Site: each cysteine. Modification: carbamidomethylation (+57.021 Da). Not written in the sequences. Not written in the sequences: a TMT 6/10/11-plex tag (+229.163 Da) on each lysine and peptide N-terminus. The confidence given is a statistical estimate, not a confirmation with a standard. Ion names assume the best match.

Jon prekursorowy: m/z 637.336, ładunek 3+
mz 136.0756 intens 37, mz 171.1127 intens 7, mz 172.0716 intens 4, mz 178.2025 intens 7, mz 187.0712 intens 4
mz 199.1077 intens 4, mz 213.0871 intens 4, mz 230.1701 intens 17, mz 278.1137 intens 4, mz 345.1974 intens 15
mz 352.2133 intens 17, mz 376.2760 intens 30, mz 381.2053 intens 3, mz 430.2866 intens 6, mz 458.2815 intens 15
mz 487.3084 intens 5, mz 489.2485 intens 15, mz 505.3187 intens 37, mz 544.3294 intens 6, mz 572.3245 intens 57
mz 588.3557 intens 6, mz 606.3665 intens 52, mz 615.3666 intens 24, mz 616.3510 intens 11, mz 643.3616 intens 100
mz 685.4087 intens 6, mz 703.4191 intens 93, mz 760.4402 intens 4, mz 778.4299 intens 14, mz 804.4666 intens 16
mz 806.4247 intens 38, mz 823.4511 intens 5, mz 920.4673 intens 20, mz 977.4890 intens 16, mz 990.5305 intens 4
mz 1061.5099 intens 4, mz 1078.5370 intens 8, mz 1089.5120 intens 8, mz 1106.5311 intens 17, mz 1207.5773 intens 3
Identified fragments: 376.2760 y1 +K, 505.3187 y2 +E, 606.3665 y3 +T, 703.4191 y4 +P, 352.2133 y4(2+), 804.4666 y5 +T, 990.5305 y7 +GE, 345.1974 b1 +D, 458.2815 b2 +I, 572.3245 b3 +N, 643.3616 b4 +A, 806.4247 b5 +Y, 920.4673 b6 +N, 977.4890 b7 +G, 1106.5311 b8 +E, 1207.5773 b9 +T, 487.3084 y2-18, 588.3557 y3-18, 685.4087 y4-18, 1089.5120 b8-17, 430.2866 a2, 544.3294 a3, 615.3666 a4, 778.4299 a5, 1078.5370 a8, 171.1127 TP-28 internal, 172.0716 NG internal, 187.0712 GE internal, 199.1077 TP internal, 278.1137 YN internal, 136.0756 immonium Y, 230.1701 whole tag
Potential peptides:
1) DINAYNGETPTEK, probability 99%
PTMs: only the fixed ones
Molecular formula: C77[13C]8H134N18[15N]2O29
Cleavages seen: 12 of 12
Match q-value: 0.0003
Protein match: Peroxiredoxin-6 (Prdx6, O08709)
Neutral mass: 1908.986 Da
Stretches of unproven order: none

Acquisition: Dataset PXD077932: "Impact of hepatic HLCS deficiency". The biological source of the sample is Mus musculus. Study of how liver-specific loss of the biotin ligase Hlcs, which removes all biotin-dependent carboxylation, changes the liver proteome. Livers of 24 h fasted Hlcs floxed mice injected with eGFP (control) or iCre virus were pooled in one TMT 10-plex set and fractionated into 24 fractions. The sample: run type: fraction series; material: liver; genotype: Hlcs floxed; time: 24 h fasted; tmt mix: eGFP-injected control and iCre-injected Hlcs liver knockout; fraction: 18. Peptides were generated by digestion with trypsin. Acquisition details: instrument Orbitrap Fusion Lumos, fragmentation HCD.